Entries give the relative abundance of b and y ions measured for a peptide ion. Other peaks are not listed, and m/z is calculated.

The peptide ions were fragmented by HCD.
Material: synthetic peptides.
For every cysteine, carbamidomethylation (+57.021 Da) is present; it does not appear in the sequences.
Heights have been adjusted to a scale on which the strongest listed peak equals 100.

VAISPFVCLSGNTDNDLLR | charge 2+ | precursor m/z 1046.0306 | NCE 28
860.920;100% y15(2+)
1104.528;52% y10
1377.643;46% y12
904.436;45% y16(2+)
1017.496;36% y9
371.229;26% b4
1217.612;24% y11
714.419;17% b7
284.197;17% b3
846.432;12% y7
615.350;12% b6
630.357;12% y5
171.113;12% b2
1720.832;12% y15
175.119;11% y1
1476.711;10% y13
401.287;10% y3
960.474;9% y8
874.449;9% b8
745.384;8% y6
987.533;7% b9
288.203;6% y2
960.978;5% y17(2+)
516.314;5% y4
468.282;4% b5
1074.565;3% b10
738.859;3% y13(2+)
1623.780;3% y14
1807.864;2% y16
1245.630;1% b12
812.393;1% y14(2+)
1131.587;1% b11
689.325;1% y12(2+)
996.496;1% y18(2+)
1346.677;1% b13

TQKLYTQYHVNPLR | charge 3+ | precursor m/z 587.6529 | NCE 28
766.423;100% y12(2+)
702.375;67% y11(2+)
645.833;50% y10(2+)
230.114;43% b2
598.367;23% y5
564.301;22% y9(2+)
499.299;20% y4
735.426;17% y6
471.293;11% b4
368.217;10% y6(2+)
385.256;10% y3
175.119;8% y1
898.489;8% y7
449.748;5% y7(2+)
1026.526;5% b8
1026.548;5% y8
358.208;5% b3
513.766;4% b8(2+)
513.778;4% y8(2+)
1127.596;4% y9
634.356;4% b5
631.830;4% b10(2+)
688.852;3% b11(2+)
1290.659;2% y10
863.462;2% b7
793.920;2% b13(2+)
830.452;1% y13(2+)
432.235;1% b7(2+)
737.378;1% b12(2+)
288.203;1% y2
1403.743;1% y11

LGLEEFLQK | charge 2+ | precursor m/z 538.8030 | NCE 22
793.409;100% y6
453.750;89% y7(2+)
963.515;89% y8
664.366;70% y5
171.113;41% b2
906.493;40% y7
535.324;38% y4
284.197;37% b3
147.113;36% y1
413.239;32% b4
275.171;30% y2
388.255;24% y3
930.493;20% b8
802.435;18% b7
689.350;17% b6
542.282;17% b5
482.261;9% y8(2+)
397.208;1% y6(2+)

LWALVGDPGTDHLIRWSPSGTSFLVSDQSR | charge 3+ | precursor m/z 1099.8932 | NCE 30
371.208;100% b3
1272.135;95% y23(2+)
300.171;50% b2
1087.061;33% y19(2+)
1358.160;26% y25(2+)
484.292;21% b4
390.210;17% y3
1407.694;13% y26(2+)
175.119;12% y1
755.409;12% b7
1329.649;12% y24(2+)
1380.675;11% y13
583.360;11% b5
905.448;8% y16(2+)
592.269;6% y5

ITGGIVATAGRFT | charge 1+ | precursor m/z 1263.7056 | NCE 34
329.182;100% b4
997.579;82% b11
442.266;46% b5
541.334;27% b6
551.294;26% y5
480.257;26% y4
1144.647;26% b12
723.378;24% y7
612.372;21% b7
652.341;17% y6
1049.574;15% y11
215.139;11% b2
713.419;10% b8
784.456;10% b9
822.447;8% y8
267.134;8% y2
423.235;8% y3

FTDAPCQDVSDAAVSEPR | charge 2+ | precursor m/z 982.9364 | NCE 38
272.172;100% y2
931.448;65% y9
729.389;63% y7
364.150;39% b3
1030.516;39% y10
1145.543;38% y11
488.246;27% y4
1530.685;24% y14
1273.602;21% y12
844.416;20% y8
658.352;18% y6
587.315;16% y5
175.119;13% y1
1433.633;12% y13
249.123;10% b2
765.846;8% y14(2+)
435.187;6% b4
401.214;5% y3
1601.722;1% y15

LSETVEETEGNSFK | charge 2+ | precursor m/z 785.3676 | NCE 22
1040.453;100% y9
911.411;37% y8
782.368;33% y7
1139.521;30% y10
1240.569;26% y11
530.282;23% b5
552.278;20% y5
431.214;20% b4
685.310;18% y12(2+)
681.320;16% y6
201.123;13% b2
381.213;10% y3
728.826;10% y13(2+)
330.166;9% b3
659.325;9% b6
1369.612;8% y12
788.367;7% b7
294.181;6% y2
495.256;6% y4
147.113;5% y1
620.788;4% y11(2+)
1456.644;4% y13
889.415;3% b8
1018.458;3% b9
1189.522;2% b11
1276.554;2% b12
570.264;2% y10(2+)
1075.479;1% b10
1423.622;1% b13
520.730;1% y9(2+)

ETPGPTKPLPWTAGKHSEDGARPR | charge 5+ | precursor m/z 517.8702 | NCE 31
555.613;100% y15(3+)
278.669;39% y5(2+)
461.236;30% y13(3+)
691.350;29% y13(2+)
512.750;22% y9(2+)
523.262;21% y14(3+)
605.308;20% y11(2+)
640.826;19% y12(2+)
342.169;15% y9(3+)
832.916;14% y15(2+)
231.098;14% b2
625.659;13% y17(3+)
444.220;12% y8(2+)
336.183;12% y6(2+)
784.390;12% y14(2+)
427.553;10% y12(3+)
668.357;9% y18(3+)
593.308;7% y16(3+)
576.797;7% y10(2+)
937.985;6% y17(2+)
734.391;5% y20(3+)
753.398;5% y21(3+)
175.119;5% y1
403.874;5% y11(3+)
671.358;4% y6
400.704;3% y7(2+)

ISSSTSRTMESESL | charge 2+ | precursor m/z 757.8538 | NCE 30
219.134;100% y2
1296.574;74% b12
201.123;56% b2
1080.499;47% b10
1314.584;29% y12
1383.606;27% b13
1401.616;27% y13
951.456;26% b9
132.102;26% y1
820.416;20% b8

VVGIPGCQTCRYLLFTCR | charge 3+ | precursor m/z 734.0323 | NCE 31
916.424;100% y14(2+)
256.166;34% b3
1001.476;25% y16(2+)
199.144;15% b2
867.897;4% y13(2+)
369.250;3% b4
175.119;3% y1
583.266;2% y4
1051.011;2% y17(2+)
696.332;2% b12(2+)
696.350;2% y5
972.966;1% y15(2+)
759.371;1% y11(2+)
436.197;1% y3
839.387;1% y12(2+)
972.497;1% y7
809.434;1% y6
644.818;1% y9(2+)
695.342;1% y10(2+)
335.150;1% y2